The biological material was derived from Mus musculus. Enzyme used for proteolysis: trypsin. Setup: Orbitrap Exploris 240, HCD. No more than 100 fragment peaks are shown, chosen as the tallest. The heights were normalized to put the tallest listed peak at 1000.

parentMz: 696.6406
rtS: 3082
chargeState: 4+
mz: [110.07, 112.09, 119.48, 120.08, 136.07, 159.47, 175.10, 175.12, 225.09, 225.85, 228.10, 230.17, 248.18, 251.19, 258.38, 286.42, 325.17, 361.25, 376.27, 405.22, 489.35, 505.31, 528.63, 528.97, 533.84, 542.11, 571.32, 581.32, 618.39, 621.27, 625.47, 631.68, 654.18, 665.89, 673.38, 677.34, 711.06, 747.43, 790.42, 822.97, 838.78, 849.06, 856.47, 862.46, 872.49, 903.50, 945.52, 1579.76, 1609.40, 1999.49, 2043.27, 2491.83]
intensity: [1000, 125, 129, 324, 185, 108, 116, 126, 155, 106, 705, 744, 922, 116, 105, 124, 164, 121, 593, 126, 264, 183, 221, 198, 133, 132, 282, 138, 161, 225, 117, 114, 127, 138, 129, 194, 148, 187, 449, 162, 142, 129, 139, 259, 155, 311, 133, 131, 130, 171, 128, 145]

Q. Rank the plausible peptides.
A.
1. (tmt)-C(cam)SSILLHGK(tmt)EQPLDEELK(tmt) | very likely, 90%

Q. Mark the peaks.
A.
y1: 376.27
y2: 489.35
y3: 618.39
y4: 747.43
y5: 862.46
y11(2+): 872.49
b4: 677.34
b5: 790.42
b6: 903.50
b10(3+): 528.63
b11(2+): 856.47
b11(3+): 571.32
Imm-H: 110.07
whole tag: 230.17